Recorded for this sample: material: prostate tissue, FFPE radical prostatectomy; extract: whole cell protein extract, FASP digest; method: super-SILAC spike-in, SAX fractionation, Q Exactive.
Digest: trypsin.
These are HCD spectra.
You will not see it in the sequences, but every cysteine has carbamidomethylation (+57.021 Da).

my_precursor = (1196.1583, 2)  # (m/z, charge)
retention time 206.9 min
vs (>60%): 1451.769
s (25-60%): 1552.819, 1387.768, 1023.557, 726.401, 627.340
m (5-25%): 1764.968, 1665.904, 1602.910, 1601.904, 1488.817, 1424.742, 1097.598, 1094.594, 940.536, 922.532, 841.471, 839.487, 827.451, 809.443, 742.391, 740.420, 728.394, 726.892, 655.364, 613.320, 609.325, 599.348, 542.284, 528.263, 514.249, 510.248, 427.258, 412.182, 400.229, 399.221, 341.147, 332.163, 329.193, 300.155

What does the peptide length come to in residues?
It has 23 residues.

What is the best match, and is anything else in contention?
ALDLDVVLTPM[+15.9949]LAPALDLNAPGR (confidence 0.99)

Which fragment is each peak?
300.16 b3, 329.19 y3, 332.16 internal-M[+15.9949]LA, 400.23 y4, 427.26 internal-LDVV, 510.25 b5-H2O, 528.26 b5, 609.33 b6-H2O, 627.34 b6, 726.40 b7, 742.39 y7, 839.49 b8, 922.53 b9-H2O, 940.54 b9, 1023.56 y10, 1094.59 y11, 1387.77 y14-CH4SO, 1451.77 y14, 1488.82 y15-CH4SO, 1552.82 y15, 1601.90 y16-CH4SO, 1602.91 y16-CH4SO 13C, 1665.90 y16, 1764.97 b17

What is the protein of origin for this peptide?
Fatty-acid amide hydrolase 1 (FAAH, O00519), residues 464 to 486.